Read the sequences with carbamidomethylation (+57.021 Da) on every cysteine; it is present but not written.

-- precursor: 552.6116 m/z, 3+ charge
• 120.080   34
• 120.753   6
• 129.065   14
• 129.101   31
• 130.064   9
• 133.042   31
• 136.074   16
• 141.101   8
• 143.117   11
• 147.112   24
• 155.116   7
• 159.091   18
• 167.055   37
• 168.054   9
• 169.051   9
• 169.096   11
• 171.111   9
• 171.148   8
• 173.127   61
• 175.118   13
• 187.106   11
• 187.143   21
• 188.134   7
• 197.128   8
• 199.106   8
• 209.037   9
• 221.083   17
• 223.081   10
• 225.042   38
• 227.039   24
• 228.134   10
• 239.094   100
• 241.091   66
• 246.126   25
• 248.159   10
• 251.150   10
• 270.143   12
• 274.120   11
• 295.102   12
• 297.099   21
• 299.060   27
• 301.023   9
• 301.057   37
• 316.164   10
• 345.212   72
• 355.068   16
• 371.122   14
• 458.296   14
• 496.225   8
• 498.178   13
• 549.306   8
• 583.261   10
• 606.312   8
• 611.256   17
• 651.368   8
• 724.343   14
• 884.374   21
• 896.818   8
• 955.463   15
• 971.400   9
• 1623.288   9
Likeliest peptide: AGVSICIDNMHIPTK
Estimated confidence: probable, 90%
Mods: only the fixed ones
Formula: C70H118N20O22S2
Theoretical neutral mass: 1654.8171 Da
Intensity explained: 19%
Bonds covered: 7 of 14
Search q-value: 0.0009
Stretches of unproven order: A1-G2, S4-I7, D8-H11
Peak assignments: y1 = 147.112 | y2 = 248.159 | y3 = 345.212 | y4 = 458.296 | y8 = 955.463 | b2 = 129.065 | b3 = 228.134 | y1-H2O = 129.101 | imm(C(cam)) = 133.042

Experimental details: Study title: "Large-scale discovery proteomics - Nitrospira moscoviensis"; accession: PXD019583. Taxon: Nitrospira moscoviensis. Recorded for this sample: run type: fraction series; strain: M-1; genome: NZ_CP011801.1; material: cells; medium: NOB mineral salts medium with nitrite; setting: membrane bioreactor, steady state; extract: soluble protein fraction, high pH reversed-phase fractionated; fraction: high pH fraction 8. Proteolysis was carried out with trypsin. MS/MS acquired on Q Exactive.